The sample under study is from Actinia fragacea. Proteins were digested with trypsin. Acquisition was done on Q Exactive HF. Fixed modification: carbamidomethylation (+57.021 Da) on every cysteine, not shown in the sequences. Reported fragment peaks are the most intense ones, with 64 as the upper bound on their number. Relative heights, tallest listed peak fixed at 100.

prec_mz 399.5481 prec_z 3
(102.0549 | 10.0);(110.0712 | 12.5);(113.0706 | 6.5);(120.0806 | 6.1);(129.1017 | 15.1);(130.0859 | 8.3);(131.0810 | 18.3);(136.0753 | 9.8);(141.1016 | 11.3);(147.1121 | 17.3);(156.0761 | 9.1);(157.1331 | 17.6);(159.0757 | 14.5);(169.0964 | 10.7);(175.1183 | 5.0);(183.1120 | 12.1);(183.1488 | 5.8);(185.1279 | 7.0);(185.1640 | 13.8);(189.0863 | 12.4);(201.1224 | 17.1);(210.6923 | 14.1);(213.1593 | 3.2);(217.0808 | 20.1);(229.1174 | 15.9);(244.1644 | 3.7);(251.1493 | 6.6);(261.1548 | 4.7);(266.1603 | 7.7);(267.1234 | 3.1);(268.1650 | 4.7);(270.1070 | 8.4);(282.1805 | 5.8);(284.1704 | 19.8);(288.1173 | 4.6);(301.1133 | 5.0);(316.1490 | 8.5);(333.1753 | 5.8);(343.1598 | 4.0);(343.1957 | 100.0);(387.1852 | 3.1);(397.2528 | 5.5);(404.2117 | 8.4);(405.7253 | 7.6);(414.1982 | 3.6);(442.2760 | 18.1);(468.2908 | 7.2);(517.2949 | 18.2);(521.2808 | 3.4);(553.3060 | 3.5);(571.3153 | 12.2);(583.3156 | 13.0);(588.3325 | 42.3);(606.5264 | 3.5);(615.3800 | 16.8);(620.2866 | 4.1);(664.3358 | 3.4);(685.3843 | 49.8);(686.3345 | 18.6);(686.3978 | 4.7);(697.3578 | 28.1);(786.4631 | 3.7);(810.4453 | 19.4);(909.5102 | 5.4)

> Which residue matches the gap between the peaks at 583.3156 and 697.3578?
The separation is 114.0422, consistent with asparagine (N) at residue mass 114.0429.

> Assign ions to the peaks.
y1 +K	147.11
y2 +H	284.17
y3 +L	397.25
y4 +A	468.29
y5 +D	583.32
y6 +N	697.36
y7 +I	810.45
y7++	405.73
y8 +V	909.51
b2 +AS	159.08
b3 +E	288.12
b4 +V	387.19
y1-H2O	129.10
y1-NH3	130.09
y2-H2O	266.16
b3-H2O	270.11
a2	131.08
internal NDA	301.11
internal SEV	316.15
internal IND	343.16
internal INDA	414.20
immonium E	102.05
immonium H	110.07

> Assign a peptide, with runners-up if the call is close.
ASEVINDALHK
Match probability: 0.99

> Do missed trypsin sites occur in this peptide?
Missed sites: 0.

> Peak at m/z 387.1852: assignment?
What appears at m/z 387.1852 is b4, namely the first 4 residues (ASEV), charge 1+.